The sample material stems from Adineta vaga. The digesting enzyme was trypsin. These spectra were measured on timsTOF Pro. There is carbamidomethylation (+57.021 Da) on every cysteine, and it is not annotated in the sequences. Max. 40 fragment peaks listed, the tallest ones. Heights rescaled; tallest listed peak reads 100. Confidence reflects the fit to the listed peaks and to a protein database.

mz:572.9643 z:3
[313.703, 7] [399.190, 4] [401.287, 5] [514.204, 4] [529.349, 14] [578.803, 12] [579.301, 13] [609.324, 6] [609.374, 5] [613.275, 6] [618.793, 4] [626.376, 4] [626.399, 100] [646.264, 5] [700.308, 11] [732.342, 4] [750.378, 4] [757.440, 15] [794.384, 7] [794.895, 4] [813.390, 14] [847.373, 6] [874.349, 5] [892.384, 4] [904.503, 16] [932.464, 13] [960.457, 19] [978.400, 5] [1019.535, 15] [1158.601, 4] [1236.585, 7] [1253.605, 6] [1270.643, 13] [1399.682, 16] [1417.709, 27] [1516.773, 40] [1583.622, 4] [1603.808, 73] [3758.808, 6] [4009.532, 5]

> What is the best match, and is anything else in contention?
LSVFNHDFMPQLLR
Posterior probability: 90%

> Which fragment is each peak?
mz,ion
401.287,y3
529.349,y4
626.399,y5
313.703,y5++
757.440,y6
904.503,y7
1019.535,y8
578.803,y9++
1270.643,y10
1417.709,y11
1516.773,y12
1603.808,y13
813.390,b7
960.457,b8
609.374,y5-NH3
1253.605,y10-NH3
750.378,y12-NH3++
932.464,a8
514.204,int(FNHD)
579.301,y9++ 13C

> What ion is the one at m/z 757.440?
mz=757.440; ion=y6; description=the last 6 residues (MPQLLR), charge 1+